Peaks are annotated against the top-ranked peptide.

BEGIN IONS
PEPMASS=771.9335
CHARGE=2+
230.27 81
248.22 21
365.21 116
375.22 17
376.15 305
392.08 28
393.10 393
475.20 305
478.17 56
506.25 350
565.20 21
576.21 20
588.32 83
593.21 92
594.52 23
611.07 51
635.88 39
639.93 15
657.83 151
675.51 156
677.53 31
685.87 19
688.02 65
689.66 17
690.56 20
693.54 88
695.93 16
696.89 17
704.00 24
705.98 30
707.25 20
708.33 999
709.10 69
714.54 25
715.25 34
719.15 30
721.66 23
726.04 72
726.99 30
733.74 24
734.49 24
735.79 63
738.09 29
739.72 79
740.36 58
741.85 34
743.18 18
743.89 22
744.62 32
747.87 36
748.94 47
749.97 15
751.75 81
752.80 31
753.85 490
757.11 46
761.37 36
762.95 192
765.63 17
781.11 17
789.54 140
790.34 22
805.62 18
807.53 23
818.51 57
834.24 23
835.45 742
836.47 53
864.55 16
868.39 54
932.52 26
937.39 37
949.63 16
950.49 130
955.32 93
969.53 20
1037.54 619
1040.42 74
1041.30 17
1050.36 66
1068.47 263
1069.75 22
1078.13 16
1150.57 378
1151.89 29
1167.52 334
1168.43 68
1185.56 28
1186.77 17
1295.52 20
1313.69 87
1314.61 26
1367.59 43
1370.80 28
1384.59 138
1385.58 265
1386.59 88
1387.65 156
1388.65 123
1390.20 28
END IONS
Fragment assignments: y1 +K(tmt) 376.15 | y2 +V 475.20 | y3 +I 588.32 | y4 +S 675.51 | y5 +C(cam) 835.45 | y6 +D 950.49 | y7 +S 1037.54 | y8 +I 1150.57 | b1 +(tmt)-Y 393.10 | b2 +I 506.25 | b3 +S 593.21 | b4 +D 708.33 | b5 +C(cam) 868.39 | b6 +S 955.32 | b7 +I 1068.47 | b8 +V 1167.52 | y6-H2O 932.52 | b6-H2O 937.39 | b7-H2O 1050.36 | a1 365.21 | a2 478.17 | a3 565.20 | a7 1040.42 | precursor-H2O 2+ 762.95 | y5 iso1 836.47 | b8 iso1 1168.43
Sequence: (tmt)-YISDC(cam)SIVK(tmt) (confident, 99%)
Mods: a TMT 6/10/11-plex tag on the N-terminus, carbamidomethylation on C5 and a TMT 6/10/11-plex tag on K9
Formula: C63[13C]8H117N13[15N]2O20S
Calculated mass: 1541.8529 Da
Share of listed intensity explained: 62%
Protein's organism: Saccharomyces cerevisiae
Order not fixed by the main ion series: none

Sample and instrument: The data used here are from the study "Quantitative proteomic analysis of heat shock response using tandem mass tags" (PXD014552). Taxonomy: Saccharomyces cerevisiae. Reduction (TCEP), alkylation (iodoacetamide), chloroform-methanol cleanup, trypsin digestion, Sep-Pak desalting, TMT 2-plex labelling, basic-pH C18 fractionation into super-fractions, nano-LC C18 on Orbitrap Fusion/Lumos with CID MS2 ion trap and SPS-HCD MS3 (multinotch). Recorded for this sample: run type: fraction series; method: TMT 2-plex, multinotch SPS-MS3, Orbitrap Fusion; fraction: super-fraction 6. Low-resolution MS/MS; allow 0.5 m/z on fragment masses.